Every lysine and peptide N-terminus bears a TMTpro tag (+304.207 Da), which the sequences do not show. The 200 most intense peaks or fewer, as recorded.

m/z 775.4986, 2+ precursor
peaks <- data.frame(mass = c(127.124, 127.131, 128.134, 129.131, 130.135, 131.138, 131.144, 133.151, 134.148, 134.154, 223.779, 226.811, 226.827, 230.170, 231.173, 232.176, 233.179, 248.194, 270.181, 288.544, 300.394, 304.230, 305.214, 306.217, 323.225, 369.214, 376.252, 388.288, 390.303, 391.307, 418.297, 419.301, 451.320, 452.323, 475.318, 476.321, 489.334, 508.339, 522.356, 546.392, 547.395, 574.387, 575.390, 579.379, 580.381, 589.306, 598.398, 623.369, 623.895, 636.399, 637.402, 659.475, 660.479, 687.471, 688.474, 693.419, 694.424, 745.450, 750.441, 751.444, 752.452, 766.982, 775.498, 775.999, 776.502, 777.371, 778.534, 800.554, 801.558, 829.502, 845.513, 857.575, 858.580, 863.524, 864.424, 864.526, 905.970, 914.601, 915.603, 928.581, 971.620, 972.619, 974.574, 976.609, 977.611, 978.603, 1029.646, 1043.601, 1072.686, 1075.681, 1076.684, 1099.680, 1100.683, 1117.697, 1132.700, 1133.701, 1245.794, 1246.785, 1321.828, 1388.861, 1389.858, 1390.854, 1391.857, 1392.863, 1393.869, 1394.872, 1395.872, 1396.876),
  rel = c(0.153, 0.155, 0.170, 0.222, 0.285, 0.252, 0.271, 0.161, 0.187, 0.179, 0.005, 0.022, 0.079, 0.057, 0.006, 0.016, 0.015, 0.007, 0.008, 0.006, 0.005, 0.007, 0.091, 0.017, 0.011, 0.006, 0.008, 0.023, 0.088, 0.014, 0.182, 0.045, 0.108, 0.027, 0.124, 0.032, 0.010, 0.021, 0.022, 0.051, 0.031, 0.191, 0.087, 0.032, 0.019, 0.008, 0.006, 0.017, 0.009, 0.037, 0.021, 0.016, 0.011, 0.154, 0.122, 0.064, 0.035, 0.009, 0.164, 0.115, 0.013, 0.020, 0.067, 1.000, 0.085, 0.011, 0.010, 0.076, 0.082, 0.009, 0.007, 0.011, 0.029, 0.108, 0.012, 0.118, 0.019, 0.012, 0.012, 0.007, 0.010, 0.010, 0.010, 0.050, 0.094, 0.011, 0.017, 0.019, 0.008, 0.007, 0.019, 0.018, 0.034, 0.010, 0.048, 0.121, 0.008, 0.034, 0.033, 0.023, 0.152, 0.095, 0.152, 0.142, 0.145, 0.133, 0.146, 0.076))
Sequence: IGVILGGGGAK (confidence 0.99)
Modified residues: only the fixed ones | Formula: C58[13C]14H126N14[15N]4O18 | Precursor mass error: -1.4 ppm | Share of listed intensity explained: 59% | Cleavages seen: 10 of 10 | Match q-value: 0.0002 | Protein's organism: Bdellovibrio bacteriovorus | Precursor neutral mass: 1548.983 Da | Residues the ladder does not order: none
Labelled peaks: 130.14 -> tag reporter, 131.14 -> tag reporter, 131.14 -> tag reporter, 129.13 -> tag reporter, 574.39 -> b3, 134.15 -> tag reporter, 418.30 -> b1, 134.15 -> tag reporter, 128.13 -> tag reporter, 750.44 -> y6, 133.15 -> tag reporter, 127.13 -> tag reporter, 687.47 -> b4, 127.12 -> tag reporter, 475.32 -> b2, 688.47 -> b4 isotope, 864.53 -> y7 isotope, 751.44 -> y6 isotope, 863.52 -> y7, 451.32 -> y1, 305.21 -> whole tag, 390.30 -> a1, 575.39 -> b3 isotope, 800.55 -> b5, 775.50 -> p^2, 693.42 -> y5, 546.39 -> a3, 976.61 -> y8, 1132.70 -> y10, 419.30 -> b1 isotope, 636.40 -> y4, 694.42 -> y5 isotope, 476.32 -> b2 isotope, 579.38 -> y3, 547.40 -> a3 isotope, 452.32 -> y1 isotope, 522.36 -> y2, 637.40 -> y4 isotope, 766.98 -> p-NH3^2, 580.38 -> y3 isotope, 1099.68 -> b10, 306.22 -> whole tag isotope, 659.48 -> a4, 391.31 -> a1 isotope, 752.45 -> y6 2nd isotope, 915.60 -> b7 isotope, 914.60 -> b7, 857.58 -> b6, 660.48 -> a4 isotope, 971.62 -> b8, 972.62 -> b8 isotope, 270.18 -> internal GVI, 1075.68 -> y9

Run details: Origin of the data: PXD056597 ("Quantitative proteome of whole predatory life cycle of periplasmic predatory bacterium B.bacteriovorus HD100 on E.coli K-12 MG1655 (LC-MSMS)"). Organism of origin: Bdellovibrio bacteriovorus HD100. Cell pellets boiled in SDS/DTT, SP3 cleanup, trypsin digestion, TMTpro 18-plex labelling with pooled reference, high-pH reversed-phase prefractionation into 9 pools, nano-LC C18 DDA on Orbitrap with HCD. Conditions of this sample: strain: HD100 and K-12 MG1655; material: cell pellet; genotype: wild type; medium: Ca/HEPES buffer. Proteins were cut into peptides with trypsin. For these measurements the instrument was Orbitrap Fusion Lumos.